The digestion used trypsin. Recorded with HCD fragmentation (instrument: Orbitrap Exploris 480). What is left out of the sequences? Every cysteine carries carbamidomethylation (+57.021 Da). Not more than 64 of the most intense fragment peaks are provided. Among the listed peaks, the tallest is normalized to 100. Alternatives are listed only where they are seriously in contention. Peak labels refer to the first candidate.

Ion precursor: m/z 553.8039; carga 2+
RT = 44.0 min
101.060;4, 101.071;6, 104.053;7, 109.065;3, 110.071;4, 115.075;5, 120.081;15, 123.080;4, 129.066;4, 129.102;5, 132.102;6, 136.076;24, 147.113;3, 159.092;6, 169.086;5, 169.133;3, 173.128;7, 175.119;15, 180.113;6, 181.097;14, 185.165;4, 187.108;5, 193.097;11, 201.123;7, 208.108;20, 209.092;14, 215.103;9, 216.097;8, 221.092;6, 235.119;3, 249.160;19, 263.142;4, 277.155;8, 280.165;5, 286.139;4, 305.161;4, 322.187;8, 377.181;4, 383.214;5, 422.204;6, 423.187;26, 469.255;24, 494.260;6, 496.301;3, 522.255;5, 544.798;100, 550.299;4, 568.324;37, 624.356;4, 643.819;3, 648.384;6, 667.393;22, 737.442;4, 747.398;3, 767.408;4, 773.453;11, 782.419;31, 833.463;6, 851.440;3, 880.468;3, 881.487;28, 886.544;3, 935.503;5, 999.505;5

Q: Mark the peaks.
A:
175.119: y1 +R
322.187: y2 +F
469.255: y3 +F
568.324: y4 +V
667.393: y5 +V
782.419: y6 +D
881.487: y7 +V
305.161: y2-NH3
208.108: b2-H2O
209.092: b2-NH3
422.204: b4-H2O
423.187: b4-NH3
522.255: b5-NH3
767.408: b7-H2O
101.071: a1
544.798: precursor-H2O++
187.108: internal VD-CO
215.103: internal VD
120.081: imm(F)

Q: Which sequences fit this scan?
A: {"QPVDVVFFR": 0.99}
Probable second peptide in the scan: YIVTWDM[+15.9949]LQIHAR, charge 3, m/z 554.62; its peaks: b2 277.155, y3 383.214, y4 496.301, y5 624.356, y6 737.442, y8 999.505